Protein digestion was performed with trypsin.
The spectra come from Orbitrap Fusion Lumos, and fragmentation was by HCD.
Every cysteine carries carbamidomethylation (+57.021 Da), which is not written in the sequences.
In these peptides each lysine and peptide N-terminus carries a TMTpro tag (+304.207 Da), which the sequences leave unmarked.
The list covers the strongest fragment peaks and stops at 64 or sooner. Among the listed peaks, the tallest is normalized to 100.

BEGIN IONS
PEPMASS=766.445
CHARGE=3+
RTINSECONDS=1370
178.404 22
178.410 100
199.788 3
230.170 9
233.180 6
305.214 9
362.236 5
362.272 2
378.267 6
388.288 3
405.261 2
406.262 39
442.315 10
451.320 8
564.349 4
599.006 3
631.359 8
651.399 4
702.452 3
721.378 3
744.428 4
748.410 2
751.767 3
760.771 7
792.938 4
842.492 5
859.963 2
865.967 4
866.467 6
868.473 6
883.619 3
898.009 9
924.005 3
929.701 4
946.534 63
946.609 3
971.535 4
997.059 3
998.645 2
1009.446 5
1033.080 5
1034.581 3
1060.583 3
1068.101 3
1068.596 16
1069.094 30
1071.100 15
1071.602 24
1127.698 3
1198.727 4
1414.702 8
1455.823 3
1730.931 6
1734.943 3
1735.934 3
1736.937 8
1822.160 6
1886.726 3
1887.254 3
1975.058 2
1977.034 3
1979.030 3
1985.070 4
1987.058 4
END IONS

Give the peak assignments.
y1 +K: 451.320
y2 +K: 883.619
y2(2+): 442.315
y3 +D: 998.645
y4 +E: 1127.698
y4(2+): 564.349
y5 +A: 1198.727
y7 +EQ: 1455.823
y8(2+) +E: 792.938
y10(2+) +PL: 898.009
y10(3+): 599.006
y11(2+) +P: 946.534
y11(3+): 631.359
b1 +T: 406.262
b5: 842.492
b6 +E: 971.535
b10: 1414.702
b11(2+) +K: 924.005
a1: 378.267
p-NH3(3+): 760.771
tag ion: 305.214

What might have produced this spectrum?
TPPLEEQAEDKK 0.99